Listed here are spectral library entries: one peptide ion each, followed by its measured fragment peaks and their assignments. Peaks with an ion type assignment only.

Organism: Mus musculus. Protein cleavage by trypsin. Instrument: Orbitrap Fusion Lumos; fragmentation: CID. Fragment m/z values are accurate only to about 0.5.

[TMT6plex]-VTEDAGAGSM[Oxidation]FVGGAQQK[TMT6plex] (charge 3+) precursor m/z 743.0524
376.24 / 30 [y1]
409.39 / 14 [y6++]
504.35 / 45 [y2]
505.36 / 13 [y2 iso1]
574.01 / 53 [b10-H2O++]
582.96 / 27 [b10++]
632.48 / 41 [y3]
633.51 / 19 [y3 iso1]
647.59 / 10 [b11-H2O++]
656.59 / 82 [b11++]
674.38 / 14 [b4]
703.40 / 10 [y4]
705.80 / 41 [b12++]
725.55 / 24 [b13-H2O++]
760.47 / 25 [y5]
763.12 / 31 [b14++]
798.76 / 29 [b15++]
817.51 / 100 [y6]
818.51 / 42 [y6 iso1]
873.45 / 22 [b7]
874.57 / 16 [b7 iso1]
916.57 / 13 [y7]
917.76 / 15 [b17-H2O++]
926.76 / 37 [b17++]
1164.57 / 11 [b10]
1410.70 / 14 [b12]
P(correct): 0.99

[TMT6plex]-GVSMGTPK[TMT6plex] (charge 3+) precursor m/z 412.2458
237.28 / 45 [y2++ or b3++]
287.85 / 14 [y3++]
331.33 / 6 [b5++]
376.40 / 12 [y1]
381.87 / 93 [y5++ or b6++]
430.37 / 3 [b7++]
473.37 / 100 [y2 or b3]
574.39 / 6 [y3]
661.33 / 14 [b5]
762.45 / 13 [y5 or b6]
P(correct): 0.95